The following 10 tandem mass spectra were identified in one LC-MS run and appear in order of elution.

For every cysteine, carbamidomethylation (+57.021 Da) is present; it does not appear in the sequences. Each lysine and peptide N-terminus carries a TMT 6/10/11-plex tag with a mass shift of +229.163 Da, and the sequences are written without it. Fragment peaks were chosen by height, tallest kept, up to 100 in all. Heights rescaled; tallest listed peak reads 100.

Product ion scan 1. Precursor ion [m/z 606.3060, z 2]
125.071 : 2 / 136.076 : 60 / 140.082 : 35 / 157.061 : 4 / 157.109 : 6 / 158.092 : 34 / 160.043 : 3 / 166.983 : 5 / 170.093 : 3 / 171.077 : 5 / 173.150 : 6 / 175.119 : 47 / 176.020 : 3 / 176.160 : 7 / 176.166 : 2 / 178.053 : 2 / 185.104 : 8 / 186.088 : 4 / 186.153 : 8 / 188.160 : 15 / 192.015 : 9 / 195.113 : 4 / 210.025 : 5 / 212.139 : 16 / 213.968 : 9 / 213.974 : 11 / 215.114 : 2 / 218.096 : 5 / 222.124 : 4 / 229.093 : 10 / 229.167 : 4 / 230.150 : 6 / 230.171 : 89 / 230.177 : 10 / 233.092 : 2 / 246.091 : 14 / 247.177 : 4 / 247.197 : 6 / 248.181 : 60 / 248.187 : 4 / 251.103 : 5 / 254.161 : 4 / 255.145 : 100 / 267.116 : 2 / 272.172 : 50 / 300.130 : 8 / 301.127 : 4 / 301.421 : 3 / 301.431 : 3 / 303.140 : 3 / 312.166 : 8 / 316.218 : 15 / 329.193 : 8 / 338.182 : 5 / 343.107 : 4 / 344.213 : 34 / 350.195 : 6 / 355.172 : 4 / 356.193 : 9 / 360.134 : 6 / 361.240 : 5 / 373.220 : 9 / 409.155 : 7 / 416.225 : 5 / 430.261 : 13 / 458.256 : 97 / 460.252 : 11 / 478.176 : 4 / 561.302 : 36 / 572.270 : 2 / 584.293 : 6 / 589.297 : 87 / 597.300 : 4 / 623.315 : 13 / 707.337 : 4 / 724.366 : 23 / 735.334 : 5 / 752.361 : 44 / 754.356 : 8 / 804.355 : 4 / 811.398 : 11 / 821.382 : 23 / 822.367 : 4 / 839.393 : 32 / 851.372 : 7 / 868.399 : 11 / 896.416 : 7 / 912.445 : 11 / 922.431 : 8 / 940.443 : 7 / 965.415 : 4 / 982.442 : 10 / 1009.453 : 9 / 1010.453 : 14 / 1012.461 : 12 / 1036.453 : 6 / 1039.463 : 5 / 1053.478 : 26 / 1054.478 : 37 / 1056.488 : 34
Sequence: NNMYSTPR
Confidence: 0.99
Alternatives: none found
Peak labels: 136.076 [Y immonium], 157.109 [y1-H2O], 158.092 [y1-NH3], 175.119 [y1], 218.096 [int(NM-CO)], 230.171 [cleaved tag], 233.092 [int(YS-H2O)], 246.091 [int(NM)], 251.103 [int(YS)], 254.161 [y2-H2O], 255.145 [y2-NH3], 272.172 [y2], 316.218 [a1], 344.213 [b1], 356.193 [y3-NH3], 373.220 [y3], 409.155 [int(NMY)], 430.261 [a2], 458.256 [b2], 460.252 [y4], 561.302 [a3], 572.270 [b3-NH3], 589.297 [b3], 597.300 [prec-H2O²⁺], 623.315 [y5], 724.366 [a4], 735.334 [b4-NH3], 752.361 [b4], 754.356 [y6], 811.398 [a5], 821.382 [b5-H2O], 822.367 [b5-NH3], 839.393 [b5], 851.372 [y7-NH3], 868.399 [y7], 912.445 [a6], 922.431 [b6-H2O], 940.443 [b6]

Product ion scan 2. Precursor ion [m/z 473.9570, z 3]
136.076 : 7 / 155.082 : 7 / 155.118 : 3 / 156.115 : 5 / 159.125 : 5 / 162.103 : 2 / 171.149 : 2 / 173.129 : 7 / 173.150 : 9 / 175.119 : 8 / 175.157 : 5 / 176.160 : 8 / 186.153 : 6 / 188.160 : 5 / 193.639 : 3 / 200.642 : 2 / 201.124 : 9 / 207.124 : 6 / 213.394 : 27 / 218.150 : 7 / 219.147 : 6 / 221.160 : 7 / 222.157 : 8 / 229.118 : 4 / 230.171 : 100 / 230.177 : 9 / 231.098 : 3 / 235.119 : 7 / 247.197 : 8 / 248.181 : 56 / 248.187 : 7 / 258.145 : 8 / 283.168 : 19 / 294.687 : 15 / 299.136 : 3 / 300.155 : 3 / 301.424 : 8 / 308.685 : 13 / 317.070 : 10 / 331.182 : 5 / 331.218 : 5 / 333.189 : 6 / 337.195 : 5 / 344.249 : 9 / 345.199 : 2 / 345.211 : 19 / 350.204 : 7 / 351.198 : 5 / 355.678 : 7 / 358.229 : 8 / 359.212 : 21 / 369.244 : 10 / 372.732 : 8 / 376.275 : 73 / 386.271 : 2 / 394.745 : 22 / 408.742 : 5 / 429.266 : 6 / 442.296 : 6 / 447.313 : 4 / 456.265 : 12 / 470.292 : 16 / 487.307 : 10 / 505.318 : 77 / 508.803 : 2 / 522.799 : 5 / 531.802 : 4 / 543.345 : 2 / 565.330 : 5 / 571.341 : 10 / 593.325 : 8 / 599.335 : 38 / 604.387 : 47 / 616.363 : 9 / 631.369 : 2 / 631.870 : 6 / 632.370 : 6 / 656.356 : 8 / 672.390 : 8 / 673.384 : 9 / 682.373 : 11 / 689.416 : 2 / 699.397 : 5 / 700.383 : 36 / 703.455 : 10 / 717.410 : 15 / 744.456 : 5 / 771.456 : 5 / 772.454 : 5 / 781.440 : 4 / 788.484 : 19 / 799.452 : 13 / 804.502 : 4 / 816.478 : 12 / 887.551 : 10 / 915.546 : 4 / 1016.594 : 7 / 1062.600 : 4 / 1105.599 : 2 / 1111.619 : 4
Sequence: RTETVVEK
Confidence: 0.99
Alternatives: none found
Peak labels: 193.639 [b1²⁺], 230.171 [cleaved tag], 308.685 [b3²⁺], 350.204 [b4-H2O²⁺], 359.212 [b4²⁺], 376.275 [y1], 386.271 [b1], 408.742 [b5²⁺], 470.292 [b2-NH3], 487.307 [y2-H2O], 505.318 [y2], 522.799 [b7²⁺], 599.335 [b3-NH3], 604.387 [y3], 616.363 [b3], 689.416 [a4], 699.397 [b4-H2O], 700.383 [b4-NH3], 703.455 [y4], 717.410 [b4], 788.484 [a5], 799.452 [b5-NH3], 804.502 [y5], 816.478 [b5], 887.551 [a6], 915.546 [b6]

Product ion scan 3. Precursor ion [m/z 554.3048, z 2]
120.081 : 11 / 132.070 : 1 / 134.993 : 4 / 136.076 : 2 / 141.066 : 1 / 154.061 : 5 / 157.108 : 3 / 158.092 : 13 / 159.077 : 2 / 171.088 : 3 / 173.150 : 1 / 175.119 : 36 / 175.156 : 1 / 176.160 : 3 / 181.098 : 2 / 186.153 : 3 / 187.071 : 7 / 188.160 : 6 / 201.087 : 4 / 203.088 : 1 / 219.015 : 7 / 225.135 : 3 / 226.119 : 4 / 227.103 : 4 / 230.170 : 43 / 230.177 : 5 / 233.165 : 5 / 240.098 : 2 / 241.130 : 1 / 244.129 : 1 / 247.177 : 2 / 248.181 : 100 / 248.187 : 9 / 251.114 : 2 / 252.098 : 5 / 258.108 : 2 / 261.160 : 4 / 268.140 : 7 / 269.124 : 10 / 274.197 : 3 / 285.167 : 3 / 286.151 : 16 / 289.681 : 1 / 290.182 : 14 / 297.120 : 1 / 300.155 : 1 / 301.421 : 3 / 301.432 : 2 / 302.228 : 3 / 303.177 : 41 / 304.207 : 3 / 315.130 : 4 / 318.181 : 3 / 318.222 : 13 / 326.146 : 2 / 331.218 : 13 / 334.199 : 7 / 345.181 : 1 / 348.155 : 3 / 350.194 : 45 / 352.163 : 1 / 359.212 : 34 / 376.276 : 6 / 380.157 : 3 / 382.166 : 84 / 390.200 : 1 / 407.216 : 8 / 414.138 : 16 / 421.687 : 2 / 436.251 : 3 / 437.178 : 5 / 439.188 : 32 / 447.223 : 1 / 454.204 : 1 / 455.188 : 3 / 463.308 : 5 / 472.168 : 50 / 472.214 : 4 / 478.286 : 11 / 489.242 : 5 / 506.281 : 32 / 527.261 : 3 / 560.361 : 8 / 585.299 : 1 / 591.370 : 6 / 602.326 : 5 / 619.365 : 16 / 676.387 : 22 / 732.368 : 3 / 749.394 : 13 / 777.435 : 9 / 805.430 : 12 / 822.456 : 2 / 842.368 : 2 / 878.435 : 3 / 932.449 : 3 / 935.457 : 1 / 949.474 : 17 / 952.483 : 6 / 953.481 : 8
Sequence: EFLGEQR
Confidence: 0.99
Alternatives: none found
Peak labels: 120.081 [F immonium], 157.108 [y1-H2O], 158.092 [y1-NH3], 175.119 [y1], 230.170 [cleaved tag], 285.167 [y2-H2O], 286.151 [y2-NH3], 297.120 [int(GEQ-H2O)], 300.155 [int(LGE)], 303.177 [y2], 315.130 [int(GEQ)], 318.181 [int(FLG)], 331.218 [a1], 359.212 [b1], 447.223 [int(FLGE)], 472.214 [y4-NH3], 478.286 [a2], 489.242 [y4], 506.281 [b2], 585.299 [y5-NH3], 591.370 [a3], 602.326 [y5], 619.365 [b3], 676.387 [b4], 732.368 [y6-NH3], 749.394 [y6], 777.435 [a5], 805.430 [b5]

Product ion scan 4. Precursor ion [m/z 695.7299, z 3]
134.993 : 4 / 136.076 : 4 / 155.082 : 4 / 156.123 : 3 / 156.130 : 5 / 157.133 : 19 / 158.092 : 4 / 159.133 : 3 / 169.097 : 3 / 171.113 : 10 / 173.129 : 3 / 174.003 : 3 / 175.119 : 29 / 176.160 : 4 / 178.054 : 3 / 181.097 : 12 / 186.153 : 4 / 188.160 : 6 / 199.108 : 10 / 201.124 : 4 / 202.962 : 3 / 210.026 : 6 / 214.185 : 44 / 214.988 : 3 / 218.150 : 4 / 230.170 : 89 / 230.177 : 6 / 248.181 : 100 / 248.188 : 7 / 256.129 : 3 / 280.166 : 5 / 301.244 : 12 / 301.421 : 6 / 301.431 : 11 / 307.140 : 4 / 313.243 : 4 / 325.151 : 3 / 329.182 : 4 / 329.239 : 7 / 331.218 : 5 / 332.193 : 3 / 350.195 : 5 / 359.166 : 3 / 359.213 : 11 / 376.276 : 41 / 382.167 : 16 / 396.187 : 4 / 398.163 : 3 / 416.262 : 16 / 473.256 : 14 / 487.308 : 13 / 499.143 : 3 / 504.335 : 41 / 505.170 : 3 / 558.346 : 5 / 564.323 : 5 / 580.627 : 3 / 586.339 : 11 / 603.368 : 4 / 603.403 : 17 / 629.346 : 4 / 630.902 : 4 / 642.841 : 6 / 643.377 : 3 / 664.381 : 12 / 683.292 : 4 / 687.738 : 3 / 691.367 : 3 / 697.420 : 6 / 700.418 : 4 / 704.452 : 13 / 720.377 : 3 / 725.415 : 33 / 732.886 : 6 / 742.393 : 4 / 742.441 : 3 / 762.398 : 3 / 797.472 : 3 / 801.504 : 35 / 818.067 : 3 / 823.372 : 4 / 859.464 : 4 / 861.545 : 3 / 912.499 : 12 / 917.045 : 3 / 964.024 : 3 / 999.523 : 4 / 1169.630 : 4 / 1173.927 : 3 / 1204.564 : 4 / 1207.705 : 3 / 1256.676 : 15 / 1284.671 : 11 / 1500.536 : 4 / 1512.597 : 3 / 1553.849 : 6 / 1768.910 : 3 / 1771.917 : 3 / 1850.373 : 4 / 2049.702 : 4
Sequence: ENLRPASSAEPTVQK
Confidence: 0.99
Alternatives: none found
Peak labels: 230.170 [cleaved tag], 256.129 [int(PAS)], 329.182 [int(TVQ)], 331.218 [a1], 359.213 [b1], 376.276 [y1], 473.256 [b2], 487.308 [y2-NH3], 504.335 [y2], 558.346 [a3], 586.339 [b3], 603.403 [y3], 642.841 [b10²⁺], 691.367 [b11²⁺], 704.452 [y4], 725.415 [b4-NH3], 732.886 [b12-H2O²⁺], 742.441 [b4], 801.504 [y5], 1256.676 [a10], 1284.671 [b10]

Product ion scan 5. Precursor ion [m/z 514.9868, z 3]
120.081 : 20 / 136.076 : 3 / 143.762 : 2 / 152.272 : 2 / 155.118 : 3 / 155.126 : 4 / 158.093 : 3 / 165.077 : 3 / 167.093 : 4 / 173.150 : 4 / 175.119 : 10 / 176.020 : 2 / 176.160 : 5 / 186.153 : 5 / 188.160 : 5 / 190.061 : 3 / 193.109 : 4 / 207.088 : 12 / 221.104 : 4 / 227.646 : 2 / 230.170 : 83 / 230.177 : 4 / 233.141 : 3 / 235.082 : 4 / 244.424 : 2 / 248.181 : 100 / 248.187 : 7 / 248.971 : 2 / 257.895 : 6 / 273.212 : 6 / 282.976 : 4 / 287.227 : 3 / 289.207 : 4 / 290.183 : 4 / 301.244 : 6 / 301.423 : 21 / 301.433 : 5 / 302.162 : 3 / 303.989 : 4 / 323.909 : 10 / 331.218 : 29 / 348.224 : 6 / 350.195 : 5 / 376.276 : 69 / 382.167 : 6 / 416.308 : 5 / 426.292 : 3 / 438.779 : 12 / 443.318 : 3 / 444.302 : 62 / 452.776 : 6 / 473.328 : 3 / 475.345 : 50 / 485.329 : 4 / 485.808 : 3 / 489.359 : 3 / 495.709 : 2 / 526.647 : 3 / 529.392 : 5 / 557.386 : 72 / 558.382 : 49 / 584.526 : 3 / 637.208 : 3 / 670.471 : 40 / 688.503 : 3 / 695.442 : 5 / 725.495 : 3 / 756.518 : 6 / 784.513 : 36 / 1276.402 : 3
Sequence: TLLLNHM(+15.99)VK
Confidence: 0.99
Alternatives: none found
Peak labels: 230.170 [cleaved tag], 331.218 [b1], 376.276 [y1], 416.308 [a2], 426.292 [b2-H2O], 444.302 [b2], 452.776 [b6-NH3²⁺], 475.345 [y2], 529.392 [a3], 557.386 [b3], 558.382 [y3-CH4SO], 670.471 [b4], 695.442 [y4-CH4SO], 756.518 [a5], 784.513 [b5]

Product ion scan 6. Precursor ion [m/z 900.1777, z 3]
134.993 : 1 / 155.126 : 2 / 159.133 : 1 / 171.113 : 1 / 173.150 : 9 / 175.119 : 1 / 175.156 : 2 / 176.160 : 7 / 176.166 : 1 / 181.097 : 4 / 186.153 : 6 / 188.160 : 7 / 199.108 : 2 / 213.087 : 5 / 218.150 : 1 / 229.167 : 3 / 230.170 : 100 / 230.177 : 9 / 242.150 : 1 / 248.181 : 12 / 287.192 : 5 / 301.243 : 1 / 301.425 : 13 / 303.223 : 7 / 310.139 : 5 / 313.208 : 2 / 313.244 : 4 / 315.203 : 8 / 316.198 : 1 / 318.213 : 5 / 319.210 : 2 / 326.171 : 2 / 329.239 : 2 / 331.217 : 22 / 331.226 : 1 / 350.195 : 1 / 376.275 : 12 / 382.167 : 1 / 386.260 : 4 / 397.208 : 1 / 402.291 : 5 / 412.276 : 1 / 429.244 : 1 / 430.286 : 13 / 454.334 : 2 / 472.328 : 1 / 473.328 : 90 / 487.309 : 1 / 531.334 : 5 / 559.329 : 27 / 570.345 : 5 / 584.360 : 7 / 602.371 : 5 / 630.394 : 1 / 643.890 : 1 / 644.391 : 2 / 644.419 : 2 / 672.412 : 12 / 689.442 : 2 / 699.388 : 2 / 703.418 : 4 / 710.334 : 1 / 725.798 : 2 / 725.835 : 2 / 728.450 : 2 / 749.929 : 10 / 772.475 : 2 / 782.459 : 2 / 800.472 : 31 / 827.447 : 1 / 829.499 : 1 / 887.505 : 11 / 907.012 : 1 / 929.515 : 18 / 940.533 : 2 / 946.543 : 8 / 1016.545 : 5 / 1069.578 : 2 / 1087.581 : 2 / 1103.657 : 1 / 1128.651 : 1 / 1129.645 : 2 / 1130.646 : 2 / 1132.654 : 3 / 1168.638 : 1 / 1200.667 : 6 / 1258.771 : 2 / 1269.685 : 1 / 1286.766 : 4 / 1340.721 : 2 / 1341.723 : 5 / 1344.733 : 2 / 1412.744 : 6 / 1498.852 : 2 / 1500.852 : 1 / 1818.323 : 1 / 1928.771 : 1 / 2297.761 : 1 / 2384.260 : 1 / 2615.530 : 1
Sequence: TVELQEKPDLAESPTEPK
Confidence: 0.99
Alternatives: none found
Peak labels: 171.113 [int(PT-CO)], 181.097 [int(PT-H2O)], 199.108 [int(PT)], 213.087 [int(PD)], 230.170 [cleaved tag], 242.150 [int(LQ)], 303.223 [a1], 326.171 [int(PDL)], 331.217 [b1], 376.275 [y1], 397.208 [int(PDLA)], 402.291 [a2], 412.276 [b2-H2O], 430.286 [b2], 473.328 [y2], 487.309 [int(EK)], 531.334 [a3], 559.329 [b3], 570.345 [int(KPD)], 584.360 [y3-H2O], 602.371 [y3], 643.890 [b7²⁺], 644.391 [b7²⁺ 13C], 644.419 [a4], 672.412 [b4], 699.388 [int(EKPD)], 703.418 [y4], 728.450 [int(LQEK)], 749.929 [b9²⁺], 772.475 [a5], 782.459 [b5-H2O], 800.472 [b5], 887.505 [y6], 929.515 [b6], 1016.545 [y7], 1069.578 [y8-H2O], 1087.581 [y8], 1200.667 [y9], 1258.771 [a7], 1286.766 [b7], 1412.744 [y11], 1498.852 [b9]

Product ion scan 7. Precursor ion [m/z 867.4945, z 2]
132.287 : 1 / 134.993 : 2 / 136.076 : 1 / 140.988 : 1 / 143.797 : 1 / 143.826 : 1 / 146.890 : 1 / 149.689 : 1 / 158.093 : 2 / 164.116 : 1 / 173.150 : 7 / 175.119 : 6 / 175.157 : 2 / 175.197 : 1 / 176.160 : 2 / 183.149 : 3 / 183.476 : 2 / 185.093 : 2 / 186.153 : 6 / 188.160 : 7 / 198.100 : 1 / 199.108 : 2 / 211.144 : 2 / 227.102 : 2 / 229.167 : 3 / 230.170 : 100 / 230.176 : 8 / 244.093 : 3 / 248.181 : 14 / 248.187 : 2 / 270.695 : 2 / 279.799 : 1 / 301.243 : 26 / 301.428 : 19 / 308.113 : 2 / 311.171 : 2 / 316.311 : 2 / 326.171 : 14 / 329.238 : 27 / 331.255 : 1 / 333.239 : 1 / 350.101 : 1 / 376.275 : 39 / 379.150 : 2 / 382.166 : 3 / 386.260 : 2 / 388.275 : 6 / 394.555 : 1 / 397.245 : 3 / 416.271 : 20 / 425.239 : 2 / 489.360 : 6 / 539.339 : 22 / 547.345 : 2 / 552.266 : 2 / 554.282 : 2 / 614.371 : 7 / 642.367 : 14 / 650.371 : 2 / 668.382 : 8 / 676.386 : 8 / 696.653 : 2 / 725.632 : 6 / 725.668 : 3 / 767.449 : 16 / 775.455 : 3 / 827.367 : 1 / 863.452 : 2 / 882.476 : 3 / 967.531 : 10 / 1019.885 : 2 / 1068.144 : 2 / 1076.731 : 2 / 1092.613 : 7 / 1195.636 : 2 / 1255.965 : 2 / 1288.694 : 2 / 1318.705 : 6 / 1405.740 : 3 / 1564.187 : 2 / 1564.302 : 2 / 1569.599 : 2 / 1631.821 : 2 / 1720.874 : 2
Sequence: VSPEPLDVEYK
Confidence: 0.99
Alternatives: none found
Peak labels: 136.076 [Y immonium], 183.149 [int(PL-CO)], 185.093 [int(SP)], 199.108 [int(PE-CO)], 211.144 [int(PL)], 227.102 [int(PE)], 230.170 [cleaved tag], 301.243 [a1], 326.171 [int(PLD)], 329.238 [b1], 376.275 [y1], 388.275 [a2], 416.271 [b2], 425.239 [int(PLDV)], 539.339 [y2], 552.266 [int(PEPLD)], 554.282 [int(PLDVE)], 614.371 [a4], 642.367 [b4], 650.371 [y3-H2O], 668.382 [y3], 767.449 [y4], 882.476 [y5], 967.531 [b7], 1092.613 [y7], 1195.636 [b9], 1318.705 [y9], 1405.740 [y10]

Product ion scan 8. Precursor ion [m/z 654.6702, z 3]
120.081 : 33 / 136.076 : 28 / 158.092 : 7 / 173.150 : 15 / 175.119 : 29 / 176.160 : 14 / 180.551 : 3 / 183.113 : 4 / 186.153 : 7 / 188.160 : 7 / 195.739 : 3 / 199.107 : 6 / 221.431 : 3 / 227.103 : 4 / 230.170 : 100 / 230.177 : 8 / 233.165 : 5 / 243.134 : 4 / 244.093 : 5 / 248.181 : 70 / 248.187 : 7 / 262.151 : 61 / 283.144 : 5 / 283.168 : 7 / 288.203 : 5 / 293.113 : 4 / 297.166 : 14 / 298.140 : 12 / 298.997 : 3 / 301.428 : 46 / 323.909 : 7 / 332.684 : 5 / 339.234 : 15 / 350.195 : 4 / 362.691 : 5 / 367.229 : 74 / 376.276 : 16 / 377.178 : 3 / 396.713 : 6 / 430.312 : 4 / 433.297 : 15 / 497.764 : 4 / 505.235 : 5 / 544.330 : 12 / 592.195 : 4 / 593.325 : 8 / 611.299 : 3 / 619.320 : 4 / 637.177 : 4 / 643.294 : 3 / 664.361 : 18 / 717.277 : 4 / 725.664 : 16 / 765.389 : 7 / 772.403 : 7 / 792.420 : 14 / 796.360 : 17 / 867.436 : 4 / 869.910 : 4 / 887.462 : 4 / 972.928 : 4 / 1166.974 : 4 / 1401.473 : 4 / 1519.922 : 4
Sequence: HPEAQLEYFIQDSR
Confidence: 0.99
Alternatives: none found
Peak labels: 120.081 [F immonium], 136.076 [Y immonium], 158.092 [y1-NH3], 175.119 [y1], 230.170 [cleaved tag], 262.151 [y2], 297.166 [b3²⁺], 298.140 [int(PEA)], 332.684 [b4²⁺], 339.234 [a1], 367.229 [b1], 377.178 [y3], 396.713 [b5²⁺], 505.235 [y4], 593.325 [b3], 664.361 [b4], 765.389 [y6], 792.420 [b5]

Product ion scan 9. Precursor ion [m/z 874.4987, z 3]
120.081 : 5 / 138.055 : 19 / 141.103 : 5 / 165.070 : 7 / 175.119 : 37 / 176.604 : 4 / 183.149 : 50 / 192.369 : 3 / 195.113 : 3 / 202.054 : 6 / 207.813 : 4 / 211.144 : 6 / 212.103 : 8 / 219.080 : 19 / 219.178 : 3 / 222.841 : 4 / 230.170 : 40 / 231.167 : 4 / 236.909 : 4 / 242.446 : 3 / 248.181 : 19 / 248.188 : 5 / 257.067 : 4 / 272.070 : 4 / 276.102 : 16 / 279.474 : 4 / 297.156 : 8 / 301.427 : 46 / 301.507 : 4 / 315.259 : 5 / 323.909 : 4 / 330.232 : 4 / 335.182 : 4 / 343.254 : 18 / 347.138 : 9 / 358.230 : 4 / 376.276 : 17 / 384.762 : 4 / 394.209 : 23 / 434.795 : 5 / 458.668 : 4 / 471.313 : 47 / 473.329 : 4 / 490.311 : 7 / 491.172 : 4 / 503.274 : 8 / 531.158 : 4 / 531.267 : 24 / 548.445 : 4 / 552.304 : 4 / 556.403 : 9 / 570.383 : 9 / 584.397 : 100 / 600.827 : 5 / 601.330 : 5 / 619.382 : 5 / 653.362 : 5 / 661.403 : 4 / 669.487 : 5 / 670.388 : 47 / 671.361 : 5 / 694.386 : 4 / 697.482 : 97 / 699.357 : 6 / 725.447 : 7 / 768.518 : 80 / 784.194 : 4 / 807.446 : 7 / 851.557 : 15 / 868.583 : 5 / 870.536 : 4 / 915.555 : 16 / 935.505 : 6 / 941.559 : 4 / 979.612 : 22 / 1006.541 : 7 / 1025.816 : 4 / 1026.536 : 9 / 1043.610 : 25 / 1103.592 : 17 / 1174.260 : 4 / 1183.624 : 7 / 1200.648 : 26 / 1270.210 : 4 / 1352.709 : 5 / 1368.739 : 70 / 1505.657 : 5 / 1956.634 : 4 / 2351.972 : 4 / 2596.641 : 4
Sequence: IQLIAM(+15.99)QPIPAPPAQHPVLADR
Confidence: 0.99
Alternatives: none found
Peak labels: 175.119 [y1], 183.149 [int(PI-CO)], 195.113 [int(PP)], 211.144 [int(PI)], 219.080 [int(AM(+15.99))], 230.170 [cleaved tag], 276.102 [int(M(+15.99)Q)], 297.156 [int(PAQ)], 315.259 [a1], 343.254 [b1], 347.138 [int(AM(+15.99)Q)], 394.209 [int(PPAQ)], 471.313 [b2], 531.267 [int(PPAQH)], 552.304 [y10²⁺], 556.403 [a3], 584.397 [b3], 600.827 [y11²⁺], 601.330 [y11²⁺ 13C], 653.362 [y6-NH3], 669.487 [a4], 670.388 [y6], 697.482 [b4], 768.518 [b5], 807.446 [y7], 851.557 [b6-CH4SO], 915.555 [b6], 935.505 [y8], 979.612 [b7-CH4SO], 1006.541 [y9], 1043.610 [b7], 1103.592 [y10], 1183.624 [y11-NH3], 1200.648 [y11], 1368.739 [y13]

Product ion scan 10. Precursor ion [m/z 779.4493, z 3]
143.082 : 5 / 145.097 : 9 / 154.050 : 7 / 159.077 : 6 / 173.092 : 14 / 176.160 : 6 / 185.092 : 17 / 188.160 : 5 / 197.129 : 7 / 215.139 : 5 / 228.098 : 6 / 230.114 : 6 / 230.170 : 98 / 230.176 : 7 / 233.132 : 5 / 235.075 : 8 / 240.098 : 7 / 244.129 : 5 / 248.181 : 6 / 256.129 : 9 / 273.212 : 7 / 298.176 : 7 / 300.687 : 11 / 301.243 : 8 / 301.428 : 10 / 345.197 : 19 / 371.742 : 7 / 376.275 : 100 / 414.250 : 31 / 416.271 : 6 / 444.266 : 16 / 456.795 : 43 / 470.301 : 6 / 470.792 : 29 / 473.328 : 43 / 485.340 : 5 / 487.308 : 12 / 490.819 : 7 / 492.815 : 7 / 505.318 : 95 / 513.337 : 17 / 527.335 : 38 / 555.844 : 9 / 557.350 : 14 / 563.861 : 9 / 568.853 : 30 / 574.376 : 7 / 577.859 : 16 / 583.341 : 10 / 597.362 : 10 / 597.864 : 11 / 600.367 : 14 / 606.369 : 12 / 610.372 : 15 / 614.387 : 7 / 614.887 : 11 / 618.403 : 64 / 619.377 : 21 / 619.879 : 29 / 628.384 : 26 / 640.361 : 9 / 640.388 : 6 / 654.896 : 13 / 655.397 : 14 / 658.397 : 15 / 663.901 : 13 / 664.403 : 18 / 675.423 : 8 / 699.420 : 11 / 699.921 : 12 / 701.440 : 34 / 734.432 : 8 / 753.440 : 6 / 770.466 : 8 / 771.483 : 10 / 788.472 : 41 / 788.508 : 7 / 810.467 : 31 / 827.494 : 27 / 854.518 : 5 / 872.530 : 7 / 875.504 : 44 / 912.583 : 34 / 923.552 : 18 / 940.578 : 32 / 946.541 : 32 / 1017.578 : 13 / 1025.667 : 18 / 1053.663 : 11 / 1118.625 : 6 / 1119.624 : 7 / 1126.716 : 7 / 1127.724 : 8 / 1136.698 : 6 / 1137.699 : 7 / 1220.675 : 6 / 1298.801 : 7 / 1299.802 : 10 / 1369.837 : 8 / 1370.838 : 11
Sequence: VRDGLGILTTAASSM(+15.99)LEK
Confidence: 0.99
Alternatives: none found
Peak labels: 143.082 [int(AA)], 145.097 [int(TA-CO)], 159.077 [int(AS)], 173.092 [int(TA)], 197.129 [int(LT-H2O)], 215.139 [int(LT)], 230.114 [int(AAS)], 230.170 [cleaved tag], 235.075 [int(SM(+15.99))], 244.129 [int(TAA)], 300.687 [b3²⁺], 301.243 [a1], 376.275 [y1], 414.250 [b6²⁺], 470.792 [b7²⁺], 485.340 [b2], 487.308 [y2-H2O], 505.318 [y2], 527.335 [b8²⁺], 568.853 [b9-H2O²⁺], 577.859 [b9²⁺], 583.341 [b3-NH3], 600.367 [b3], 618.403 [y3], 619.377 [b10-H2O²⁺], 619.879 [b10-H2O²⁺ 13C], 628.384 [b10²⁺], 640.361 [b4-NH3], 654.896 [b11-H2O²⁺], 655.397 [b11-H2O²⁺ 13C], 663.901 [b11²⁺], 664.403 [b11²⁺ 13C], 699.420 [b12²⁺], 699.921 [b12²⁺ 13C], 701.440 [y4-CH4SO], 753.440 [b5-NH3], 770.466 [b5], 788.472 [y5-CH4SO], 810.467 [b6-NH3], 827.494 [b6], 875.504 [y6-CH4SO], 912.583 [a7], 923.552 [b7-NH3], 940.578 [b7], 946.541 [y7-CH4SO], 1017.578 [y8-CH4SO], 1025.667 [a8], 1053.663 [b8], 1118.625 [y9-CH4SO], 1119.624 [y9-CH4SO 13C], 1136.698 [b9-H2O], 1137.699 [b9-H2O 13C]

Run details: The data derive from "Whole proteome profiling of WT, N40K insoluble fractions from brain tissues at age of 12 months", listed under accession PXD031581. The origin of the sample is Mus musculus. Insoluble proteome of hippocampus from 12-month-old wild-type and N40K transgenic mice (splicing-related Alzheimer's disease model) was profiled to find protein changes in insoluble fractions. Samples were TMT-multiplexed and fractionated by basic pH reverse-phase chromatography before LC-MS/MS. Recorded for this sample: run type: fraction series; material: hippocampus; time: 12 months of age; extract: RIPA-insoluble fraction (8 M urea, 2% SDS); tmt mix: wild type and N40K transgenic; fraction: 36. Proteolysis: trypsin. Instrument and fragmentation method: Q Exactive HF, HCD.